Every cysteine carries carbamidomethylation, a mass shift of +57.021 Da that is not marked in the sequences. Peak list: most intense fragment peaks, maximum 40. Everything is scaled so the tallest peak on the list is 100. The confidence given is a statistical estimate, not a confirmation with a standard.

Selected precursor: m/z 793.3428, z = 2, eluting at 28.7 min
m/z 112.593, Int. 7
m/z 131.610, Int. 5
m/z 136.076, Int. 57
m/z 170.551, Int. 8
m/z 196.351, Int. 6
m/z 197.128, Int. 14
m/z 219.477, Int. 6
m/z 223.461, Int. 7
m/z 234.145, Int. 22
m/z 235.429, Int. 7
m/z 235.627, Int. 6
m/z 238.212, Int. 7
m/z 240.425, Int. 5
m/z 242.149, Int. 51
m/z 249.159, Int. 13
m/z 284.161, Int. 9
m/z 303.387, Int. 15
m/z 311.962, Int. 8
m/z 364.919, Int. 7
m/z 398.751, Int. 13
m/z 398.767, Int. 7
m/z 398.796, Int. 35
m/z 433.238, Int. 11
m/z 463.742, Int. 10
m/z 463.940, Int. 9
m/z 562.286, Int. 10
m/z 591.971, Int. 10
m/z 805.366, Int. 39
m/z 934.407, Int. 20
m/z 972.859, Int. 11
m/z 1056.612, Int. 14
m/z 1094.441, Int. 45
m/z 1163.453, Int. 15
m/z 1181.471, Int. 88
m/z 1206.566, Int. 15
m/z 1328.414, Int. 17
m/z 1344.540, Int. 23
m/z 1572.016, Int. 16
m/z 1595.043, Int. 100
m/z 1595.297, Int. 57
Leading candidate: GALYSCEENEQASK 99%
Modified residues: only the fixed ones
Protein's organism: Schistosoma mansoni
Neutral mass: 1584.671 Da
Peak labels:
m/z 112.593, Int. 7 ?
m/z 131.610, Int. 5 ?
m/z 136.076, Int. 57 imm. Y
m/z 170.551, Int. 8 ?
m/z 196.351, Int. 6 ?
m/z 197.128, Int. 14 ?
m/z 219.477, Int. 6 ?
m/z 223.461, Int. 7 ?
m/z 234.145, Int. 22 y2
m/z 235.429, Int. 7 ?
m/z 235.627, Int. 6 ?
m/z 238.212, Int. 7 ?
m/z 240.425, Int. 5 ?
m/z 242.149, Int. 51 b3
m/z 249.159, Int. 13 ?
m/z 284.161, Int. 9 ?
m/z 303.387, Int. 15 ?
m/z 311.962, Int. 8 ?
m/z 364.919, Int. 7 ?
m/z 398.751, Int. 13 ?
m/z 398.767, Int. 7 ?
m/z 398.796, Int. 35 ?
m/z 433.238, Int. 11 y4
m/z 463.742, Int. 10 ?
m/z 463.940, Int. 9 ?
m/z 562.286, Int. 10 y5
m/z 591.971, Int. 10 ?
m/z 805.366, Int. 39 y7
m/z 934.407, Int. 20 y8
m/z 972.859, Int. 11 ?
m/z 1056.612, Int. 14 ?
m/z 1094.441, Int. 45 y9
m/z 1163.453, Int. 15 y10-H2O
m/z 1181.471, Int. 88 y10
m/z 1206.566, Int. 15 ?
m/z 1328.414, Int. 17 ?
m/z 1344.540, Int. 23 y11
m/z 1572.016, Int. 16 ?
m/z 1595.043, Int. 100 ?
m/z 1595.297, Int. 57 ?

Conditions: In terms of species, the sample is from Schistosoma mansoni. The sample: material: esophageal fragment of adult worm; time: adult, 45 days after mouse infection. Digest: trypsin. Mass spectrometer: Q Exactive HF.